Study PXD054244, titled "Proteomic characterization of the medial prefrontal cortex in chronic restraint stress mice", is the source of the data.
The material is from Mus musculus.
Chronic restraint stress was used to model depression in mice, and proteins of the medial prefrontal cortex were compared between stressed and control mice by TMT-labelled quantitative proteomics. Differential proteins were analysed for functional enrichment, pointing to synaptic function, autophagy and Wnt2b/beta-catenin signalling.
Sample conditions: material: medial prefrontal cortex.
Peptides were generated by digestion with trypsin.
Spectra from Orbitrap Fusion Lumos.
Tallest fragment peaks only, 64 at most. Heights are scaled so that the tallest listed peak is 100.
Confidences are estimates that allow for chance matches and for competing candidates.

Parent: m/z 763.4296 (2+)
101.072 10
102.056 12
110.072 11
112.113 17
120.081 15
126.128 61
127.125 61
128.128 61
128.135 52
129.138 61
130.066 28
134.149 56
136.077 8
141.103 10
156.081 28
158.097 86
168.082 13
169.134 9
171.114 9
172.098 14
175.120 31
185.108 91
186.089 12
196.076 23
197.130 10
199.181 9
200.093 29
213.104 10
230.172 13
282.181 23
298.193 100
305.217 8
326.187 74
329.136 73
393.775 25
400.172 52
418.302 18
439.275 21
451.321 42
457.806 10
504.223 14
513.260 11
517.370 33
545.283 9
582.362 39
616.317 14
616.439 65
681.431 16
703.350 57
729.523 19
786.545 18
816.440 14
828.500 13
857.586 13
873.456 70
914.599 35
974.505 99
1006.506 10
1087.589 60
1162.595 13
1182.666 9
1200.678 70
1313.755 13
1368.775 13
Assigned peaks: Imm-Q 101.072, y1 175.120, a1 185.108, b1 213.104, a2 298.193, b2 326.187, b3 439.275, y4 545.283, y5 616.317, y6 703.350, y7 816.440, y8 873.456, y9 974.505, y10 1087.589, y11-H2O 1182.666, y11 1200.678, y12 1313.755
Peptide: (+26.02)-WLLLTGISAQQNR
Est. probability: 80%
Not ruled out: none of these (20%)